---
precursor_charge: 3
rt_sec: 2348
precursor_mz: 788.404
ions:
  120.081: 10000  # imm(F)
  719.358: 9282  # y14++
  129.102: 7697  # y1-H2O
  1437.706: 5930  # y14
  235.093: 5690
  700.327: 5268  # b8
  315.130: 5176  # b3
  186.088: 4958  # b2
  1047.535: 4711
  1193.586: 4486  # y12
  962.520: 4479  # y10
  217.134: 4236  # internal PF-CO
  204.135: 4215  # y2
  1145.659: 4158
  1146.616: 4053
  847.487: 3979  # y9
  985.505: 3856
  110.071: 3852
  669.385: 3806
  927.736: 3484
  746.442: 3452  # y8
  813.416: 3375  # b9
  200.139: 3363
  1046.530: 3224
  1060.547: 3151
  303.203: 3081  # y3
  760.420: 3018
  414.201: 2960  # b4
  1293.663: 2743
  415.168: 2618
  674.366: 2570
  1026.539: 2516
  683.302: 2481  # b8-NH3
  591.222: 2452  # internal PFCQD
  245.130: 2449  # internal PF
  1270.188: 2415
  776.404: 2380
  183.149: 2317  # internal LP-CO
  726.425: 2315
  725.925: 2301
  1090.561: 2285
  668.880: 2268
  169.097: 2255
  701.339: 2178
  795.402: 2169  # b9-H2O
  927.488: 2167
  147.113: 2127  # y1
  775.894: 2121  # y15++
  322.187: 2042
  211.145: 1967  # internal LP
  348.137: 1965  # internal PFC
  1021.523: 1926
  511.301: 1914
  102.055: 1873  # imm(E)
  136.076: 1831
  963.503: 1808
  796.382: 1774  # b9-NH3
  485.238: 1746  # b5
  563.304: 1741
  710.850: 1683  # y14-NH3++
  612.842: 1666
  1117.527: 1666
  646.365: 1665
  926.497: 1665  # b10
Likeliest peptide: NAEVASAGILPFCQDTGTATIVGK
Estimated probability: 0.99
Next best: none
Theoretical neutral mass: 2362.1839 Da; Share of listed intensity explained: 54%; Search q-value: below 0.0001; Species: Akkermansia muciniphila; Order not fixed by the main ion series: N1-A2, S6-G8, P11-F12, C13-Q14, G17-I21

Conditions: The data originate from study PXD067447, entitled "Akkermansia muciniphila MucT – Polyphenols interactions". The sample was prepared from Akkermansia muciniphila ATCC BAA-835. Sample details: strain: MucT (ATCC BAA-835); material: cells; medium: basal medium; treatment: vehicle control; time: 12 h. The peptides come from proteins digested with trypsin. Instrument used: Orbitrap Exploris 480. Fragmentation used: HCD.